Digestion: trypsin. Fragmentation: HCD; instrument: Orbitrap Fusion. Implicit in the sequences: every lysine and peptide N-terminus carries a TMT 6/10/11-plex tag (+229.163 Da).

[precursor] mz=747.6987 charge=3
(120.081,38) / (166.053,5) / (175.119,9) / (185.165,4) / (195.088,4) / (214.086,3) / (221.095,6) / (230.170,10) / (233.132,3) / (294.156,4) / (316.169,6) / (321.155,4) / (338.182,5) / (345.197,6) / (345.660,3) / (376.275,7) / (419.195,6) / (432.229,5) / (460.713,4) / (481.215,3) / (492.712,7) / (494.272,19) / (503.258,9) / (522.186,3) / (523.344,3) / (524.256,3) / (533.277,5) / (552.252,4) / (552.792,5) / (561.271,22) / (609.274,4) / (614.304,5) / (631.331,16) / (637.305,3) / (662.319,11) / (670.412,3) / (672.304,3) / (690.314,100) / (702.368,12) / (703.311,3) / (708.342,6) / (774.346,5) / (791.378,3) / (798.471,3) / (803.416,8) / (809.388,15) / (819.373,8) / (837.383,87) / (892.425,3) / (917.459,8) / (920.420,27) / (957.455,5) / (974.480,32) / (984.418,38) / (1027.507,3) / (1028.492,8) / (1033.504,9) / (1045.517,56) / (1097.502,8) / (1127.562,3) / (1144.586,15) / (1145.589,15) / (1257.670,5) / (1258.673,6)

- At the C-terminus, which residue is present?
  Arginine, symbol R.

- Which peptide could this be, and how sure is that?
  DSEEFM(+15.99)LVAGNTAHGVYR
Match probability: 0.99

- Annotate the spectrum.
  120.081 is imm. F, 175.119 is y1, 195.088 is internal-HG, 230.170 is intact tag, 294.156 is internal-HGV, 316.169 is y5++, 321.155 is y2-NH3, 338.182 is y2, 345.197 is b1, 432.229 is b2, 494.272 is y4, 533.277 is a3, 561.271 is b3, 614.304 is y5-NH3, 631.331 is y5, 662.319 is a4, 672.304 is b4-H2O, 690.314 is b4, 702.368 is y6, 803.416 is y7, 809.388 is a5, 819.373 is b5-H2O, 837.383 is b5, 917.459 is y8, 920.420 is b6-CH4SO, 957.455 is y9-NH3, 974.480 is y9, 984.418 is b6, 1027.507 is y10-H2O, 1028.492 is y10-NH3, 1033.504 is b7-CH4SO, 1045.517 is y10, 1097.502 is b7, 1127.562 is y11-NH3, 1144.586 is y11, 1145.589 is y11 13C, 1257.670 is y12, 1258.673 is y12 13C

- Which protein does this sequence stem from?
  RE51958p (CG6045, Q86NS1), residues 222 to 239; the same sequence is also encoded elsewhere (other genes: 1).